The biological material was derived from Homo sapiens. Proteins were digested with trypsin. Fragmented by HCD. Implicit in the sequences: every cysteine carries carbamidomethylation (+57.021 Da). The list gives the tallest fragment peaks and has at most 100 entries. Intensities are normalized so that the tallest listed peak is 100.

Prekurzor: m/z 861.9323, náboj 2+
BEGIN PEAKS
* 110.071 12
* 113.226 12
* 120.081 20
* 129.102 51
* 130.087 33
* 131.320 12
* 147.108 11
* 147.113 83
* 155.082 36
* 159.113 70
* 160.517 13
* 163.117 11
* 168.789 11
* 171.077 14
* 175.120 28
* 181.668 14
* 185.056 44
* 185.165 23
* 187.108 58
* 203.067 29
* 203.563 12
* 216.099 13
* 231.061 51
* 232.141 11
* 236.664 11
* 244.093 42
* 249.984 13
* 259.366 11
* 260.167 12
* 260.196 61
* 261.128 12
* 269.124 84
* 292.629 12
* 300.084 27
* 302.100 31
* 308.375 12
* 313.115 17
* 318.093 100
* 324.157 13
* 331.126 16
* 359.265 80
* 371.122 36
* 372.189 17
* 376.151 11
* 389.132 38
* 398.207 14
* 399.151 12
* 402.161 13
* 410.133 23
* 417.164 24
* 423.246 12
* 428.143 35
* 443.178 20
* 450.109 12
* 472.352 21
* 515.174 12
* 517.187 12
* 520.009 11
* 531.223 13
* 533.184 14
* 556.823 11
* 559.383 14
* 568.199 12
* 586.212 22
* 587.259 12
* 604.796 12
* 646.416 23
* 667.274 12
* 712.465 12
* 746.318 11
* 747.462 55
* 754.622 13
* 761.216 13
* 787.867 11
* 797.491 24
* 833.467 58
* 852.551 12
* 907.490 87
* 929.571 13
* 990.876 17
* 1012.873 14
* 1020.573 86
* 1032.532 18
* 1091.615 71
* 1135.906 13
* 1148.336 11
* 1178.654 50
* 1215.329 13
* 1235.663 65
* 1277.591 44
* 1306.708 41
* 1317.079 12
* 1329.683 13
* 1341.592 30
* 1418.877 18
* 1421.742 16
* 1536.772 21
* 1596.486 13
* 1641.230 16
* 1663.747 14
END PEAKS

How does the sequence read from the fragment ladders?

In neutral form, the 2+ precursor at m/z 861.9323 has a mass of 1721.850 Da.

y series, C-terminal end first, starting from the mass of water plus a proton (19.018):
y1 147.113: +128.095 = K
y2 260.196: +113.083 = L/I
y3 359.265: +99.069 = V
y4 472.352: +113.087 = L/I
y5 559.383: +87.031 = S
y6 646.416: +87.033 = S
y7 747.462: +101.046 = T
y8 907.490: +160.028 = C(+57.02)
y9 1020.573: +113.083 = L/I
y10 1091.615: +71.042 = A
y11 1178.654: +87.039 = S
y12 1235.663: +57.009 = G
y13 1306.708: +71.045 = A
y14 1421.742: +115.034 = D
y15 1536.772: +115.030 = perhaps D
Step from the final y ion to the whole peptide (MH+): 186.09 = a gap (could be W, or S + V, in either order)

b series from the N-terminal end, starting value H+ (1.007):
b2 187.108: +186.101 = a gap (could be S + V, in either order)
b4 417.164: +230.056 = perhaps D + D

Reading, N- to C-terminus: {186.101}{115.030}DAGSALCTSSLVLK (unresolved stretches are given as masses). Read L as L or I.

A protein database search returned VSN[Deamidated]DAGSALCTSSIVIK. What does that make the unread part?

- VS: calculated 186.100, observed 186.101
- N[Deamidated]: calculated 115.027, observed 115.030
Peptide mass: 1721.851 Da (calculated).

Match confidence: 99%
Assignments: int. SN[Deamidated]D = 318.093 | y8+ = 907.490 | y9+ = 1020.573 | y1+ = 147.113 | y3+ = 359.265 | y10+ = 1091.615 | a2+ = 159.113 | y12+ = 1235.663 | y2+ = 260.196 | b2+ = 187.108 | y7+ = 747.462 | y1-H2O+ = 129.102 | y11+ = 1178.654 | int. DAG = 244.093 | y13+ = 1306.708 | int. SN[Deamidated]DA = 389.132 | y1-NH3+ = 130.087 | int. N[Deamidated]DA = 302.100 | int. SN[Deamidated]D-H2O = 300.084 | b4+ = 417.164 | y6+ = 646.416 | y15+ = 1536.772 | y4+ = 472.352 | y14+ = 1421.742 | int. DAGS = 331.126 | y5+ = 559.383 | int. AGS = 216.099 | b4-H2O+ = 399.151